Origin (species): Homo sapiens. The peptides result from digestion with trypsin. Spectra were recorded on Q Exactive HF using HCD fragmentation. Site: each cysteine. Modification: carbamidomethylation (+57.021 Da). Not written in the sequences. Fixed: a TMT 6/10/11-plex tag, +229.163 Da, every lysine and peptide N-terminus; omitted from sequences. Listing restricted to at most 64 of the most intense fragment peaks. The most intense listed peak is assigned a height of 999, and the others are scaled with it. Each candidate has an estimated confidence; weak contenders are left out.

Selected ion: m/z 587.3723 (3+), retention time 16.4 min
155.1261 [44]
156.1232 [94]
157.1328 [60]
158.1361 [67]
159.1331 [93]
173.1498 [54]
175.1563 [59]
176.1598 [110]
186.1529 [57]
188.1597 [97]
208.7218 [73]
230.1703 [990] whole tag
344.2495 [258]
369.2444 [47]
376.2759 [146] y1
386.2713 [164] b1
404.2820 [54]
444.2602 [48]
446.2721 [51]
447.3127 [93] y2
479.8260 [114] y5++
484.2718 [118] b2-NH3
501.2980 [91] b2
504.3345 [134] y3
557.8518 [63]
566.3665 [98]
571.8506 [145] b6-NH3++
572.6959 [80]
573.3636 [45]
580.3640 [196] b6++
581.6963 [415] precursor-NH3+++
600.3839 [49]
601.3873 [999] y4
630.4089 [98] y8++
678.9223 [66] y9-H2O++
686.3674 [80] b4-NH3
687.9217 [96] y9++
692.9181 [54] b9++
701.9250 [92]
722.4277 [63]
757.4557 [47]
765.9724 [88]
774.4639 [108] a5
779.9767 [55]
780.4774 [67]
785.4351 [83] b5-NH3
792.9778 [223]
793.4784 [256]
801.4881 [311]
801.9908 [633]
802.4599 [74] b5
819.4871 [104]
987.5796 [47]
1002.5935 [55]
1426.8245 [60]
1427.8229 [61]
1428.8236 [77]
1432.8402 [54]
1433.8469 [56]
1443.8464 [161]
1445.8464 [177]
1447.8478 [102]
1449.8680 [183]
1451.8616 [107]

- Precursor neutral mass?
  The calculation (m/z − 1.00728) × 3 returns 1759.095 Da.

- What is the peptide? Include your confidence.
  RDTTVKPGAK - near certain

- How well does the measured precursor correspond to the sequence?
  Theory gives m/z 587.3714; the error is then +1.5 ppm.